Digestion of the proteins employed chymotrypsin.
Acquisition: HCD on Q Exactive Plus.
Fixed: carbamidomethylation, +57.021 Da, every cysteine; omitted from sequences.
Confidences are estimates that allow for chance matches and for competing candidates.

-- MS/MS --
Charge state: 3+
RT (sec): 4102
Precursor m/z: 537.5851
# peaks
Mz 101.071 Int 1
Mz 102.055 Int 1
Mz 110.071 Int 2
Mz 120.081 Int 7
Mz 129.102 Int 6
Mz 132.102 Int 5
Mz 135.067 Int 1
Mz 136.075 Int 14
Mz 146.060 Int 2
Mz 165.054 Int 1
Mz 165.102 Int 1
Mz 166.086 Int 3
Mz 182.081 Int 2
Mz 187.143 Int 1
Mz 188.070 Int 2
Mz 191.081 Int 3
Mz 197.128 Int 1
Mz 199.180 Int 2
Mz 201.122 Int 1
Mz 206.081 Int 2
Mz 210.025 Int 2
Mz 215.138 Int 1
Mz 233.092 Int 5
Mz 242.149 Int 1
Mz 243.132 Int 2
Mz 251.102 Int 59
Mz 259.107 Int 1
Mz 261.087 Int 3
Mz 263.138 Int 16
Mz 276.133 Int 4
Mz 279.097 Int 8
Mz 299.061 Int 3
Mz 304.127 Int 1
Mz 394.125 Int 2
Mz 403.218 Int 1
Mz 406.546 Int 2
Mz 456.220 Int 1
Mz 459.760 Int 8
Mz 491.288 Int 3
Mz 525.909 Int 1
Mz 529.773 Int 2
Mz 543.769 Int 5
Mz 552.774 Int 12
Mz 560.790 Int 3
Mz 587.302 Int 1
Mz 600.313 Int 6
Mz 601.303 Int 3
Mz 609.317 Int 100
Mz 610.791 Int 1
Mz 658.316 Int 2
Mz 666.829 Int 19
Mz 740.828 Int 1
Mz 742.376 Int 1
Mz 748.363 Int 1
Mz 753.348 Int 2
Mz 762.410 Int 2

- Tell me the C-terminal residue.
  L/I = leucine or isoleucine.

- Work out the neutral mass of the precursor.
  1609.733 Da, from (m/z − 1.00728) × 3.

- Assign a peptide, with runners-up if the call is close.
  DYDPSDRPRFTEL - very strong, 99%

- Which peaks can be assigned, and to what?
  102.055 is imm. E | 120.081 is imm. F | 132.102 is y1 | 136.075 is imm. Y | 243.132 is y2-H2O | 251.102 is a2 | 261.087 is b2-H2O | 279.097 is b2 | 394.125 is b3 | 406.546 is y10^3 | 456.220 is int(PSDR) | 459.760 is y7^2 | 560.790 is y9^2 | 600.313 is y10-H2O^2 | 609.317 is y10^2 | 658.316 is y11-NH3^2 | 666.829 is y11^2 | 748.363 is y12^2 | 762.410 is y6